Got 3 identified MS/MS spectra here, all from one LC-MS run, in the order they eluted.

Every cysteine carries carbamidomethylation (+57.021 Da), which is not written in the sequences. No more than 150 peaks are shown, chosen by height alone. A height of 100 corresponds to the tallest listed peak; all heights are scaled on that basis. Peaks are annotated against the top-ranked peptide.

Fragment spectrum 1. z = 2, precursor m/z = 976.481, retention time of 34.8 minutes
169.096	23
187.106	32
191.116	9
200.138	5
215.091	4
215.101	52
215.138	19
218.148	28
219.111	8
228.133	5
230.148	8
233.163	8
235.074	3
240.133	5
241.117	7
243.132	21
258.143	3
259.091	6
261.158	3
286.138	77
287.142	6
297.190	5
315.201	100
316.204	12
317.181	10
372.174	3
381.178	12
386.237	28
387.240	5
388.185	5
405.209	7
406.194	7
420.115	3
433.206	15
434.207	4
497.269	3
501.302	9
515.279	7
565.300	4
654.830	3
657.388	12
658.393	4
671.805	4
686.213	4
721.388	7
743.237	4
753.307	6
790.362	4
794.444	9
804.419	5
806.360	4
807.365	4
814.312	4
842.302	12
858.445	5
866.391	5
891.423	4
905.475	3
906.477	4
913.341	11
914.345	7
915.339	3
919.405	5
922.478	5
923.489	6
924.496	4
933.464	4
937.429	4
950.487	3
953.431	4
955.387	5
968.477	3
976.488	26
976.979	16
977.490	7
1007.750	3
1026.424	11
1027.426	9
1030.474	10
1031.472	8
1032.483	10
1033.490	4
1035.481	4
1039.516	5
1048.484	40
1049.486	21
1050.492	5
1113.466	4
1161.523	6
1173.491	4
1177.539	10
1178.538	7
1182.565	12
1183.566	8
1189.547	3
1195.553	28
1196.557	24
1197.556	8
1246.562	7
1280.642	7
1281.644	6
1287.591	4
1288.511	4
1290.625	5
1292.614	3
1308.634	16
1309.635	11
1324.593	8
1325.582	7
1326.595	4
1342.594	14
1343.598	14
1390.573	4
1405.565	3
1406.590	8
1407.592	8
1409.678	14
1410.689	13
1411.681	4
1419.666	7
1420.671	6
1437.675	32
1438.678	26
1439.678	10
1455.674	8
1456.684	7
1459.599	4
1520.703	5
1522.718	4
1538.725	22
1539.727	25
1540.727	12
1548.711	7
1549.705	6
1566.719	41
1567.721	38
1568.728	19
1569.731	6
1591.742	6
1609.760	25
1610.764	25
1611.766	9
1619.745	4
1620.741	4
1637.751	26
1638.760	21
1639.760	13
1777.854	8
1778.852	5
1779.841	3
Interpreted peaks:
218.148 → y2
315.201 → y3
386.237 → y4
515.279 → y5
243.132 → b2
406.194 → b3
804.419 → b6
933.464 → b7
1048.484 → b8
1195.553 → b9
1308.634 → b10
1437.675 → b11
1566.719 → b12
1637.751 → b13
200.138 → y2-H2O
297.190 → y3-H2O
497.269 → y5-H2O
388.185 → b3-H2O
1030.474 → b8-H2O
1177.539 → b9-H2O
1290.625 → b10-H2O
1419.666 → b11-H2O
1548.711 → b12-H2O
1619.745 → b13-H2O
1620.741 → b13-NH3
215.138 → a2
1280.642 → a10
1409.678 → a11
1538.725 → a12
1609.760 → a13
240.133 → int(APA)
372.174 → int(LEE)
316.204 → y3 iso1
387.240 → y4 iso1
1031.472 → b8-H2O iso1
1049.486 → b8 iso1
1050.492 → b8 iso2
1178.538 → b9-H2O iso1
1196.557 → b9 iso1
1197.556 → b9 iso2
1281.644 → a10 iso1
1309.635 → b10 iso1
1410.689 → a11 iso1
1411.681 → a11 iso2
1420.671 → b11-H2O iso1
1438.678 → b11 iso1
1439.678 → b11 iso2
1539.727 → a12 iso1
1540.727 → a12 iso2
1549.705 → b12-H2O iso1
1567.721 → b12 iso1
1568.728 → b12 iso2
1569.731 → b12 iso3
1610.764 → a13 iso1
1611.766 → a13 iso2
1638.760 → b13 iso1
1639.760 → b13 iso2
Top candidate: ELYIEREDFLEEAPAK
Confidence: near certain, 99%
Mods: none
Formula: C88H134N20O30
Source protein: Glutamine--tRNA ligase (Fjoh_1012, A5FL79)
Protein's organism: Flavobacterium johnsoniae

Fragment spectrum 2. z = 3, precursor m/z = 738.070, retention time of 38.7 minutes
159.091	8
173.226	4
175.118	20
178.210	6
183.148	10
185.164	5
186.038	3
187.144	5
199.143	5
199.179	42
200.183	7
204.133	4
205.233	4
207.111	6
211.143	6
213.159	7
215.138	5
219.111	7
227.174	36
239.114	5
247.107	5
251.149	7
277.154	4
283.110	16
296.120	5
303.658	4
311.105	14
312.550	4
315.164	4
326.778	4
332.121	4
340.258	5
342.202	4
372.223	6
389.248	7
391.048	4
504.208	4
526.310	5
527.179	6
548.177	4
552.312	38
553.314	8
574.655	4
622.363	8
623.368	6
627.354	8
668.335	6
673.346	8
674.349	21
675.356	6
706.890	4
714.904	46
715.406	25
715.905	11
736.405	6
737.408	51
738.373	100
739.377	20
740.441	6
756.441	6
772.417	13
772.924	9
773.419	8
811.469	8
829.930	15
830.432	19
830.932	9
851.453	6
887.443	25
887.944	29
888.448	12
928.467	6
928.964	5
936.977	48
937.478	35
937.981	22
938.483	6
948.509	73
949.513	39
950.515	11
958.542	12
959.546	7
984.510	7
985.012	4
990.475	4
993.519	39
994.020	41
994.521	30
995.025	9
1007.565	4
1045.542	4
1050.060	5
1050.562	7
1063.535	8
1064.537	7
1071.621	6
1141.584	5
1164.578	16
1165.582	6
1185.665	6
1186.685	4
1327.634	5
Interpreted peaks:
175.118 → y1
389.248 → y3
526.310 → y4
627.354 → y5
740.441 → y6
811.469 → y7
958.542 → y8
1071.621 → y9
1185.665 → y10
714.904 → y12^2+
772.417 → y13^2+
829.930 → y14^2+
887.443 → y15^2+
936.977 → y16^2+
993.519 → y17^2+
1050.060 → y18^2+
227.174 → b2
340.258 → b3
1141.584 → b10
372.223 → y3-NH3
928.467 → y16-NH3^2+
984.510 → y17-H2O^2+
199.179 → a2
185.164 → int(IV-CO)
187.144 → int(LT-CO)
213.159 → int(IV)
215.138 → int(LT)
219.111 → int(FA)
239.114 → int(TH)
200.183 → a2 iso1
715.406 → y12^2+ iso1
715.905 → y12^2+ iso2
772.924 → y13^2+ iso1
773.419 → y13^2+ iso2
830.432 → y14^2+ iso1
830.932 → y14^2+ iso2
887.944 → y15^2+ iso1
888.448 → y15^2+ iso2
928.964 → y16-NH3^2+ iso1
937.478 → y16^2+ iso1
937.981 → y16^2+ iso2
938.483 → y16^2+ iso3
959.546 → y8 iso1
985.012 → y17-H2O^2+ iso1
994.020 → y17^2+ iso1
994.521 → y17^2+ iso2
995.025 → y17^2+ iso3
1050.562 → y18^2+ iso1
Top candidate: LLIVDDDSRNIFALTHTLR
Confidence: near certain, 99%
Mods: none
Formula: C98H162N28O30
Source protein: Response regulator receiver protein (Fjoh_3353, A5FEK3)
Protein's organism: Flavobacterium johnsoniae

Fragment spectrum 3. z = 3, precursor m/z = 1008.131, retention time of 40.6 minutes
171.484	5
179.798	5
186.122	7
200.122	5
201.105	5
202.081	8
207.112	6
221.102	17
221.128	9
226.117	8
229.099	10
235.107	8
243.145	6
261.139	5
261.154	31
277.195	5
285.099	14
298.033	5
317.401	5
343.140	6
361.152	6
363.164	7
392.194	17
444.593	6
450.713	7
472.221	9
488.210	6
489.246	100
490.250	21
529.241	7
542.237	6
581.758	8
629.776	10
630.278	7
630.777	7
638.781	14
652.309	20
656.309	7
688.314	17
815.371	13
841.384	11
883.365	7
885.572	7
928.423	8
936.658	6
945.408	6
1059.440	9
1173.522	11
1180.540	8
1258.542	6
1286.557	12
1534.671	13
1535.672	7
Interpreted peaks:
261.154 → y2
392.194 → y3
489.246 → y4
652.309 → y5
815.371 → y6
1059.440 → y8
1286.557 → y10
1534.671 → y12
285.099 → b2
542.237 → b4
841.384 → b7
581.758 → b10^2+
638.781 → b11^2+
688.314 → b12^2+
243.145 → y2-H2O
472.221 → y4-NH3
221.102 → b2-CH4SO
529.241 → b9-H2O^2+
1258.542 → b11-H2O
629.776 → b11-H2O^2+
201.105 → int(PM-CO)
202.081 → int(SN)
207.112 → int(SF-CO)
229.099 → int(PM)
235.107 → int(SF)
343.140 → int(PMN)
363.164 → int(TFN)
490.250 → y4 iso1
630.278 → b11-H2O^2+ iso1
630.777 → b11-H2O^2+ iso2
1535.672 → y12 iso1
Top candidate: M(ox)HKEEGLSFSNVITFNLDEYYPMNK
Confidence: near certain, 99%
Mods: oxidation on M1
Formula: C135H200N32O43S2
Source protein: Glucosamine-6-phosphate deaminase (nagB, A5FAF3)
Protein's organism: Flavobacterium johnsoniae

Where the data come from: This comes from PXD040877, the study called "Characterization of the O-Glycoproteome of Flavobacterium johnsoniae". Taxonomy: Flavobacterium johnsoniae UW101. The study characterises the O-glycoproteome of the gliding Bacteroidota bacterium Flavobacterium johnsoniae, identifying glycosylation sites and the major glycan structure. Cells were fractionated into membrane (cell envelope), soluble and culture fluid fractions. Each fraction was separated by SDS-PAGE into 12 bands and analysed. Recorded for this sample: strain: UW101; material: soluble fraction; extract: SDS-PAGE gel bands, trypsin digest. Digested with trypsin. MS/MS acquired on Orbitrap Fusion Lumos.